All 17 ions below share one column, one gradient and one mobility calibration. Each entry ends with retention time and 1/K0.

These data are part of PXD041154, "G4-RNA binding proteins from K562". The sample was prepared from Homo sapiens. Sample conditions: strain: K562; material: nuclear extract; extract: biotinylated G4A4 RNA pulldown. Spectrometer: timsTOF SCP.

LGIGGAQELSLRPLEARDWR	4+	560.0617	30.7	0.867
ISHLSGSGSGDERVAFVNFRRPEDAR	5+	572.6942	19.4	0.881
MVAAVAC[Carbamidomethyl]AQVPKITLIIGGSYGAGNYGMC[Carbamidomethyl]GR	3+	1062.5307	37.3	1.286
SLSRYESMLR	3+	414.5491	21.6	0.740
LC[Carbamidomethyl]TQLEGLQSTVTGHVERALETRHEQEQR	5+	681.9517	30.9	0.876
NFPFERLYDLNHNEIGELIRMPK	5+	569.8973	40.1	0.842
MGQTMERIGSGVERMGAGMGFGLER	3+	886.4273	31.6	1.031
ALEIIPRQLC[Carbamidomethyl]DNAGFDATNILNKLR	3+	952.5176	39.9	1.157
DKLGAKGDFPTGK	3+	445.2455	12.5	0.754
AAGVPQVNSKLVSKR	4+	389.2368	14.3	0.711
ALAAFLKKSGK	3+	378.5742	15.9	0.719
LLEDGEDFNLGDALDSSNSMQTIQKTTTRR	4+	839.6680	31.8	1.014
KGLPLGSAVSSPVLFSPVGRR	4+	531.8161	28.6	0.855
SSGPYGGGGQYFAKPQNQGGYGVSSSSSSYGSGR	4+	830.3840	17.3	1.062
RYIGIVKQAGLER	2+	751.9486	16.6	1.041
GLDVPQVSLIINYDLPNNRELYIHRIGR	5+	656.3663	36.4	0.855
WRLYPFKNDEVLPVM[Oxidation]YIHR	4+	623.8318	31.6	0.903